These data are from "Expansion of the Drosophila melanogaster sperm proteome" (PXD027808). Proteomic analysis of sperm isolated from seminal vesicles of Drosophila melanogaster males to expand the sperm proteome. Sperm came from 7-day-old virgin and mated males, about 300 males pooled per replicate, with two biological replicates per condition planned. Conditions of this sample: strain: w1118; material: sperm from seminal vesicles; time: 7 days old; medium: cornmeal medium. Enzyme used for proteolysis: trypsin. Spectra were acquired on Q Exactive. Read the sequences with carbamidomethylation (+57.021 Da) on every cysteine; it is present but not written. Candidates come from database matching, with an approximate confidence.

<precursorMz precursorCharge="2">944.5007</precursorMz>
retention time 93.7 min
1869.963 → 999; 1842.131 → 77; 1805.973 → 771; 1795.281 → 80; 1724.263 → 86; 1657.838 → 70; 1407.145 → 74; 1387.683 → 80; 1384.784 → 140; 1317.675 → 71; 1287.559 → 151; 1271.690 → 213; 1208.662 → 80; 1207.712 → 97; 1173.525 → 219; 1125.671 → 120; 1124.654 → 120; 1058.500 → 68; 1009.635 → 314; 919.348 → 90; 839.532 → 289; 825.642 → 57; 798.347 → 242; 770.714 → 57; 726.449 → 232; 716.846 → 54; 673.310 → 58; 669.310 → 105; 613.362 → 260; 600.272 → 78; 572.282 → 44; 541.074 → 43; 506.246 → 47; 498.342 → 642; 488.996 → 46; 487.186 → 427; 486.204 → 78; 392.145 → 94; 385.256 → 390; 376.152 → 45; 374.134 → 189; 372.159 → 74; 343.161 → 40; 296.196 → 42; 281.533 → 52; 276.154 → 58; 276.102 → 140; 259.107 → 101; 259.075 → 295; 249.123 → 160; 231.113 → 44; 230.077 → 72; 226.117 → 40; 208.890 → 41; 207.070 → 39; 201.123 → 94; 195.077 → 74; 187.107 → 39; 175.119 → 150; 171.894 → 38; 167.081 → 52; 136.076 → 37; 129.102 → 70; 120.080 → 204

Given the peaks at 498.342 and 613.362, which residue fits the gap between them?
Delta = 115.020; match: aspartate (D) (residue mass 115.027).

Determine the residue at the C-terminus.
Arginine, symbol R.

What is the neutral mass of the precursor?
(m/z − 1.00728) × 2 = 1886.987 Da.

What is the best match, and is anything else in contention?
QM[Oxidation]LDIM[Oxidation]DGLLLDLPLR
Confidence: 99%

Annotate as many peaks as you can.
175.119 (y1), 259.075 (b2-17), 276.102 (b2), 372.159 (b3-17), 376.152 (int M[Oxidation]LD), 385.256 (y3), 486.204 (b4-18), 487.186 (b4-17), 498.342 (y4), 600.272 (b5-17), 613.362 (y5), 726.449 (y6), 839.532 (y7), 919.348 (b8-17), 1009.635 (y9), 1124.654 (y10), 1271.690 (y11), 1384.784 (y12)

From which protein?
Male fertility factor kl3 (kl-3, A8Y5B7), residues 2428 to 2443.

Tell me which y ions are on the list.
y1, y3, y4, y5, y6, y7, y9, y10, y11 and y12.

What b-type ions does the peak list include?
b2.